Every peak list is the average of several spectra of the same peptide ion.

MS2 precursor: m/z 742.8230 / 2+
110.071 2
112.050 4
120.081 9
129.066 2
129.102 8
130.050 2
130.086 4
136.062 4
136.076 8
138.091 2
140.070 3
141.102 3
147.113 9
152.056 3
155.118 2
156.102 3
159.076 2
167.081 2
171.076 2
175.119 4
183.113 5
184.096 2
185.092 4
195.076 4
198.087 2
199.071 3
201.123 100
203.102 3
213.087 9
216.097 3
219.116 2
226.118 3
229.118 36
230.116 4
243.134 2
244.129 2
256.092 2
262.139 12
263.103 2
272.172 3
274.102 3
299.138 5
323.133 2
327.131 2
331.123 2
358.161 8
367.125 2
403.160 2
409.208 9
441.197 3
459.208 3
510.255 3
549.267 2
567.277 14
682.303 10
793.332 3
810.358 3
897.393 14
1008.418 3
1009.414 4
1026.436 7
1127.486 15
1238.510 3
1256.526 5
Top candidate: DLETQ[Deamidated]SQDGTFDK, probability 0.99
Formula: C61H93N15O28
Explained intensity: 76%
Backbone bonds with an ion: 11 of 12
Source protein: Small ribosomal subunit protein uS2 (rpsB, P0A7V0)
Explained peaks:
ion	m/z
a2	201.123
b2	229.118
y10	1127.486
y5	567.277
y8	897.393
y2	262.139
y6	682.303
y1	147.113
y3	409.208
Imm-F	120.081
b3	358.161
y1-H2O	129.102
y9	1026.436
y11	1256.526
y1-NH3	130.086
y9-NH3	1009.414
y7-NH3	793.332
y4	510.255
b4-H2O	441.197
y9-H2O	1008.418
y11-H2O	1238.510
int(SQ)	216.097
int(DGT)	274.102
b4	459.208
y7	810.358
int(LE)	243.134
int(DGT-H2O)	256.092
y2-H2O	244.129
int(GT)	159.076
int(SQ-H2O)	198.087
int(SQD)	331.123
y5-H2O	549.267
int(FD)	263.103

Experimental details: The sample was taken from Escherichia coli. The peptide ions were fragmented by HCD.